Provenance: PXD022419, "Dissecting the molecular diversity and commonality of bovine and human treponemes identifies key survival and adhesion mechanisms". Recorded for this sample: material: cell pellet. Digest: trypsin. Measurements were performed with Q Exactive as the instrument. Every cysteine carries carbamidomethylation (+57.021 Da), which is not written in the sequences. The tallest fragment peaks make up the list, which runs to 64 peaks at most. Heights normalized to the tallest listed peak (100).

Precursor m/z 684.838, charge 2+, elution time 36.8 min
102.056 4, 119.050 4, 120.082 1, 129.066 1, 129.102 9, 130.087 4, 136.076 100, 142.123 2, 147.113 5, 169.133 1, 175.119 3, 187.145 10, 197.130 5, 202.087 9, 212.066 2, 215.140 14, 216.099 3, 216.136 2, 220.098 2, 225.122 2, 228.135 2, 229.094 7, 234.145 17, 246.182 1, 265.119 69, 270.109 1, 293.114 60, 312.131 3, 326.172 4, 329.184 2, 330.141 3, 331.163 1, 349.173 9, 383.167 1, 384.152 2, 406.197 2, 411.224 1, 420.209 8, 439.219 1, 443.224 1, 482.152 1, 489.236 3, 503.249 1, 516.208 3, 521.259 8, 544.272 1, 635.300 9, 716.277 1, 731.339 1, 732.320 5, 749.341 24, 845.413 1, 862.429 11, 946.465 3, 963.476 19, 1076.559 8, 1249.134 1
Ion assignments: y1 = 147.113, y2 = 234.145, y3 = 349.173, y4 = 420.209, y5 = 521.259, y6 = 635.300, y7 = 749.341, y8 = 862.429, y9 = 963.476, y10 = 1076.559, b2 = 293.114, b3 = 406.197, y1-H2O = 129.102, y1-NH3 = 130.087, y2-H2O = 216.136, y3-H2O = 331.163, y5-H2O = 503.249, y7-H2O = 731.339, y7-NH3 = 732.320, b4-H2O = 489.236, a2 = 265.119, int IT-CO = 187.145, int IT-H2O = 197.130, int IT = 215.140, int NT = 216.099, int IN = 228.135, int NN = 229.094, int NNT-H2O = 312.131, int TIN = 329.184, int NNT = 330.141, int TINN = 443.224, Imm-E = 102.056, Imm-Y = 136.076
Ranking:
  YEITINNTADSK: secure
Mods: none; Chemical formula: C58H93N15O23; Monoisotopic mass: 1367.6569 Da; Intensity explained: 90%; From protein: Lipoprotein (HMPREF9195_00177, A0AA87TG25); Position in protein: 330-341; Neutral mass: 1367.661 Da; Order not fixed by the main ion series: Y1-E2